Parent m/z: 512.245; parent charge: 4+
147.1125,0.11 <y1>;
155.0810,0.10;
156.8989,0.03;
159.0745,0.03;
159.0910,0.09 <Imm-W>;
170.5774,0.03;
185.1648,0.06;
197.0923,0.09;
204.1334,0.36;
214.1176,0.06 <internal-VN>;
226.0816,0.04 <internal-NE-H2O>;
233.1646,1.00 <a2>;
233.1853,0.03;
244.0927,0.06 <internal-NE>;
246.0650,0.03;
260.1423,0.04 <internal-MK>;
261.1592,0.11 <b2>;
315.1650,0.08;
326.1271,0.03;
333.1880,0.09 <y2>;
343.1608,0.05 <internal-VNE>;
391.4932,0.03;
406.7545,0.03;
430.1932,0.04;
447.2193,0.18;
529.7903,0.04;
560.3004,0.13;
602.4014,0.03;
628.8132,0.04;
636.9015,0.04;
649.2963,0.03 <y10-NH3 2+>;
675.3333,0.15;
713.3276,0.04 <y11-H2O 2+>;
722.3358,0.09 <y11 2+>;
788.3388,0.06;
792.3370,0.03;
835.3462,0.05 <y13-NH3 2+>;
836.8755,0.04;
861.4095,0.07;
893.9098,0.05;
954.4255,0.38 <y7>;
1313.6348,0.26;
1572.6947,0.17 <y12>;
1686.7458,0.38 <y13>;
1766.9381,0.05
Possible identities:
1. FIVNEETMKPEEHEWK | 0.90
PTMs: none; Formula: C92H136N22O29S; Monoisotopic mass: 2044.9564 Da; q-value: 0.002; Residues whose order the peaks leave open: F1-I2, E6-K9, P10-E14

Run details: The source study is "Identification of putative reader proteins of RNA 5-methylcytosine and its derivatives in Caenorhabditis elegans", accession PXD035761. Material from Caenorhabditis elegans was analysed. Experimental condition: material: whole worm lysate, RNA bait pulldown; time: gravid adult; medium: NGM plates with E. coli HB101. enzyme=trypsin. The instrument used was Q Exactive. Peaks come from MaxQuant's processed lists, in which most multiply charged fragments are given as 1+.